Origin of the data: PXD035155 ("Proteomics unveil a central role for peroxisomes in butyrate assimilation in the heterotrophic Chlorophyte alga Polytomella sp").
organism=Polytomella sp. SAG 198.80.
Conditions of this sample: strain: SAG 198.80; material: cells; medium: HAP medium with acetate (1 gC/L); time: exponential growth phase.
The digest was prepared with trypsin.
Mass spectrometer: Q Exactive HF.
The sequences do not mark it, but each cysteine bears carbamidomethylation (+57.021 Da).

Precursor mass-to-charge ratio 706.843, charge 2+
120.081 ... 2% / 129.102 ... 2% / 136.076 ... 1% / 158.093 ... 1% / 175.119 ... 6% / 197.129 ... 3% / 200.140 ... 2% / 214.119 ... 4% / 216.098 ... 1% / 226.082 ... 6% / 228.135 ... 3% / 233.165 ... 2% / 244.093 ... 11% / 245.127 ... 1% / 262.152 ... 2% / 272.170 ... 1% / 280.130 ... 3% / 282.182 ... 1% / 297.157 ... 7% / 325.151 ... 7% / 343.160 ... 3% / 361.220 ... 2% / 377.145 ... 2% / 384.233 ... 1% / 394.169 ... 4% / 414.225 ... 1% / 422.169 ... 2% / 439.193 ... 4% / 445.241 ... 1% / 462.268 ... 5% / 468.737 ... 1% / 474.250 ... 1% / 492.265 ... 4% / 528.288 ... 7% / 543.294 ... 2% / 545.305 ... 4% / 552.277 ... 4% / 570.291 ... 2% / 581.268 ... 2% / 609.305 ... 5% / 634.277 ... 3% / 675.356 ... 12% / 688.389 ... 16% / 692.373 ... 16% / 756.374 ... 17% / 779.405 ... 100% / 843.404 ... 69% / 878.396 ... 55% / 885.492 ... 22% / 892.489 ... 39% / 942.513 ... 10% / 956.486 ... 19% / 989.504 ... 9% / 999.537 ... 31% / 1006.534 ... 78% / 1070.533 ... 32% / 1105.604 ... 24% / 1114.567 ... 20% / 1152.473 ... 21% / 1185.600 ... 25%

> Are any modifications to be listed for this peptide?
Yes, it is modified: oxidation on M8.

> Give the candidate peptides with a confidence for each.
ENVNISFM[+15.9949]TVSR
Confidence in the match: 0.99

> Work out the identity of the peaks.
* 120.081 = imm F
* 158.093 = y1-NH3
* 175.119 = y1
* 216.098 = a2
* 226.082 = b2-H2O
* 244.093 = b2
* 245.127 = y2-NH3
* 262.152 = y2
* 325.151 = b3-H2O
* 343.160 = b3
* 361.220 = y3
* 439.193 = b4-H2O
* 445.241 = y4-NH3
* 462.268 = y4
* 545.305 = y5-CH4SO
* 552.277 = b5-H2O
* 570.291 = b5
* 609.305 = y5
* 692.373 = y6-CH4SO
* 756.374 = y6
* 779.405 = y7-CH4SO
* 843.404 = y7
* 892.489 = y8-CH4SO
* 956.486 = y8
* 1006.534 = y9-CH4SO
* 1070.533 = y9
* 1105.604 = y10-CH4SO

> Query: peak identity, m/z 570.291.
The annotation at m/z 570.291 is b5, which stands for the first 5 residues (ENVNI), charge 1+.